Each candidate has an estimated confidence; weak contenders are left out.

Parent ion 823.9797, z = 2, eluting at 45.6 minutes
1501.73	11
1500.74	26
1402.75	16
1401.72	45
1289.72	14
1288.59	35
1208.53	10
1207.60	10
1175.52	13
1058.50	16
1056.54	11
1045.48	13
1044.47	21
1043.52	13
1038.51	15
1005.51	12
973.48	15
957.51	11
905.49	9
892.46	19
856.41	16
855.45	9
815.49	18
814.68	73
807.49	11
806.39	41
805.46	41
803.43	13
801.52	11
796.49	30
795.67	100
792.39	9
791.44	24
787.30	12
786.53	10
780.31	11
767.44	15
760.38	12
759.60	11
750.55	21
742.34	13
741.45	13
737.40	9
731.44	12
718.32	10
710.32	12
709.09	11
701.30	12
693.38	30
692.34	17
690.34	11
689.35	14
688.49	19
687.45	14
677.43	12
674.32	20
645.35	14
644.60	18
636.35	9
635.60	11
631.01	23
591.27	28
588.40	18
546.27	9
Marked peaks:
803.43 y8+
973.48 y10+ +GL
674.32 b6+
731.44 b7+ +G
1175.52 b12+
1288.59 b13+ +L
1401.72 b14+ +I
1500.74 b15+ +V
814.68 precursor-H2O++
1289.72 b13+ iso1
1402.75 b14+ iso1
1501.73 b15+ iso1
Peptide matches:
* SRLGFLGLGGC[Carbamidomethyl]GLIVK	90%
Mods: carbamidomethylation on C11
Elemental formula: C74H127N21O19S
Monoisotopic mass: 1645.9338 Da
Precursor error: +6.7 ppm
Backbone bonds with an ion: 7 of 15
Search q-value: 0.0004
Observed mass: 1645.945 Da
Order not fixed by the main ion series: S1-L6, G9-G12

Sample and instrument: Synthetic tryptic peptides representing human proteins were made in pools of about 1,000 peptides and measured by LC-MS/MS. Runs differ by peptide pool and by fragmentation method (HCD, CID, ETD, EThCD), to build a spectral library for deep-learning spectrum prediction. Sample details: run type: standard; material: synthetic tryptic peptide pool. MS2 spectra: CID, acquired on Orbitrap Fusion ETD. Fragment tolerance: 0.5 m/z. Origin: chemical peptide synthesis.